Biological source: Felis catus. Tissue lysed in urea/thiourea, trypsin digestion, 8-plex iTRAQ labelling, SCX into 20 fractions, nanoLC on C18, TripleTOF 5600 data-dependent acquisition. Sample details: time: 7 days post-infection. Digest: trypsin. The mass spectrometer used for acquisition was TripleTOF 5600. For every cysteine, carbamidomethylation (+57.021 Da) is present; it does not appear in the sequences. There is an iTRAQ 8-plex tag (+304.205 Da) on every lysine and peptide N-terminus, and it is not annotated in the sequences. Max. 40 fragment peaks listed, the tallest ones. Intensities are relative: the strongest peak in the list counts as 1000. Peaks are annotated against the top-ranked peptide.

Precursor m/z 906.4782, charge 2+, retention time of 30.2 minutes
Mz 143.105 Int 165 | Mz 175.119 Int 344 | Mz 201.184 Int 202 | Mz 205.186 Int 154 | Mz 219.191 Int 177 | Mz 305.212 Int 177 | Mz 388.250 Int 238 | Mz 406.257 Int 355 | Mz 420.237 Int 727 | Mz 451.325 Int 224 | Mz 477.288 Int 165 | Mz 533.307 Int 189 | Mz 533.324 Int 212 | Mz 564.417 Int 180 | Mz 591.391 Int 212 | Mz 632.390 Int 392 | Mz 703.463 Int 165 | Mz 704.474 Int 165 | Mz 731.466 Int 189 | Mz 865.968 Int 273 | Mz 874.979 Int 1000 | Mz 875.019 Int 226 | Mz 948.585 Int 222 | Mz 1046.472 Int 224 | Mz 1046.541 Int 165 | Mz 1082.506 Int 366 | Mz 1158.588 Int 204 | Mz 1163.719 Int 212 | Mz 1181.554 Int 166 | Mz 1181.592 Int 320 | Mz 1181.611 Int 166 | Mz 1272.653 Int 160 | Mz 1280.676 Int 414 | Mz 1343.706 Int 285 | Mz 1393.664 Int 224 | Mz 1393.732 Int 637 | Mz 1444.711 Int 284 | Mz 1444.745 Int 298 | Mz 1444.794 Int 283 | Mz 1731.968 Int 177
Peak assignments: 175.119 y1 +R | 406.257 b1 +T | 477.288 b2 +A | 703.463 b4 +LI | 305.212 intact tag
Candidates, best first:
- TALINSTGEEVAM[Oxidation]R (prob. 90%)
Chemical formula: C68[13C]7H130N21[15N]O27S
Error: +0.9 ppm
Share of listed intensity explained: 11%
Organism: Felis catus
Residues whose order the peaks leave open: N5-M13